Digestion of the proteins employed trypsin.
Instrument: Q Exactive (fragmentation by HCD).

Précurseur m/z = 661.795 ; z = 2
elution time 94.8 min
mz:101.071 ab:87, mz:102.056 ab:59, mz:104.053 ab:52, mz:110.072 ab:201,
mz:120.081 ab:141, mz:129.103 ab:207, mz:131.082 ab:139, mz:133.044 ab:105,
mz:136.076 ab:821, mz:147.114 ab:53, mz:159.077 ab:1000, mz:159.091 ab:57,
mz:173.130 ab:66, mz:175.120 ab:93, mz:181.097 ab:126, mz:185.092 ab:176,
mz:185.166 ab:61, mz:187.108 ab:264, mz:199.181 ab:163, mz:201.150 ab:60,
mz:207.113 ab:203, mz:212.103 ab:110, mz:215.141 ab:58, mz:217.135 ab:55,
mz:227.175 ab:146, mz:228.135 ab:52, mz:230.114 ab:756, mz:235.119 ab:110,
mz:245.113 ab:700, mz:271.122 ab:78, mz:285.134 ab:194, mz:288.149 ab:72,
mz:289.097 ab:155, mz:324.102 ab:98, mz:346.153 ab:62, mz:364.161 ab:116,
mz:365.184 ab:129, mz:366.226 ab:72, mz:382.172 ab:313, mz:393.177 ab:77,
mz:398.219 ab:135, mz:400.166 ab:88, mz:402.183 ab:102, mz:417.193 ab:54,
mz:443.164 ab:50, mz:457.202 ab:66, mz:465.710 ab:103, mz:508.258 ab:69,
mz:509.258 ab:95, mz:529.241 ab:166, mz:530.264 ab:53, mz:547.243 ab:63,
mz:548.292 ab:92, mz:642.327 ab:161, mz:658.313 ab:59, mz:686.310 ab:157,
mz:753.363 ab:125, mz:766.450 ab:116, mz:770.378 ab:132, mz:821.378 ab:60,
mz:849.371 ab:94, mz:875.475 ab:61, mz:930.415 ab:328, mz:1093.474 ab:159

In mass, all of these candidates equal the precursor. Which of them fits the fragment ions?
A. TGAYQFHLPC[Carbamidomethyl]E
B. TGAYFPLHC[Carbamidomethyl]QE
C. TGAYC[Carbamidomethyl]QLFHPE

TGAYC[Carbamidomethyl]QLFHPE, listed as C. Matched b and y ions stand at 8 for A, 7 for B and 12 for C.

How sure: 0.99
Ion assignments: 101.071 imm(Q) | 102.056 imm(E) | 110.072 imm(H) | 120.081 imm(F) | 131.082 a2 | 133.044 imm(C(cam)) | 136.076 imm(Y) | 159.077 b2 | 212.103 b3-H2O | 230.114 b3 | 235.119 internal HP | 245.113 y2 | 285.134 internal FH | 289.097 internal C[Carbamidomethyl]Q | 324.102 internal YC[Carbamidomethyl] | 364.161 y3-H2O | 365.184 a4 | 382.172 y3 | 393.177 b4 | 398.219 internal LFH | 402.183 internal C[Carbamidomethyl]QL | 457.202 y7-NH3(2+) | 465.710 y7(2+) | 529.241 y4 | 547.243 y8(2+) | 642.327 y5 | 753.363 y6-NH3 | 770.378 y6 | 930.415 y7 | 1093.474 y8